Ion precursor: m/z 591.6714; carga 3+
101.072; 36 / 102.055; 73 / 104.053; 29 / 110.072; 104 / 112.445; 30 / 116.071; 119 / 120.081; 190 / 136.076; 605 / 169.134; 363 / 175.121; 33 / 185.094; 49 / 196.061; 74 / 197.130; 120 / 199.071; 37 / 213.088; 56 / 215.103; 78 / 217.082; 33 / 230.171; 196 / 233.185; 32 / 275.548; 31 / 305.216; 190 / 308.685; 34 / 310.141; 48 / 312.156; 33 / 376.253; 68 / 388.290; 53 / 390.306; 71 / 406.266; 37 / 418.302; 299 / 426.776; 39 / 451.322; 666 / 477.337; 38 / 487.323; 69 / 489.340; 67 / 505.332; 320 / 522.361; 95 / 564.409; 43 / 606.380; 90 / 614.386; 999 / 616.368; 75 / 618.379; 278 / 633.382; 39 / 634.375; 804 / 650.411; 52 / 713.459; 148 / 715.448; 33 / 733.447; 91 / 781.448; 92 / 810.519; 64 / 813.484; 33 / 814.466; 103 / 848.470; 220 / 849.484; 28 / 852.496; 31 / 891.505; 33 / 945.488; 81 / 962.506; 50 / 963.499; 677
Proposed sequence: (+304.21)-LSEVDDPVYK(+304.21)
Estimated confidence: almost certain, 99%
Close rivals: none found
Modifications: a TMTpro tag on the N-terminus and a TMTpro tag on K10; Formula: C68[13C]14H131N13[15N]4O25; Monoisotopic mass: 1771.9853 Da; Error: +4.0 ppm; Organism: Mus musculus; Observed mass: 1771.992 Da; Order not fixed by the main ion series: none
Ion assignments: imm E at 102.055 | imm Y at 136.076 | int. PV-CO at 169.134 | int. DP-CO at 185.094 | int. PV at 197.130 | int. SE-H2O at 199.071 | int. DP at 213.088 | int. VD at 215.103 | int. SE at 217.082 | intact tag at 305.216 | int. DPV at 312.156 | a(1) at 390.306 | b(1) at 418.302 | y(1) at 451.322 | a(2) at 477.337 | b(2)-H2O at 487.323 | b(2) at 505.332 | a(3) at 606.380 | y(2) at 614.386 | b(3)-H2O at 616.368 | b(3) at 634.375 | y(3) at 713.459 | b(4)-H2O at 715.448 | b(4) at 733.447 | y(4) at 810.519 | b(5) at 848.470 | b(6)-H2O at 945.488 | b(6) at 963.499

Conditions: The sample originates from Mus musculus. Sample conditions: material: medial prefrontal cortex. Peptides were produced with trypsin as the protease. The spectra were recorded on Orbitrap Fusion Lumos.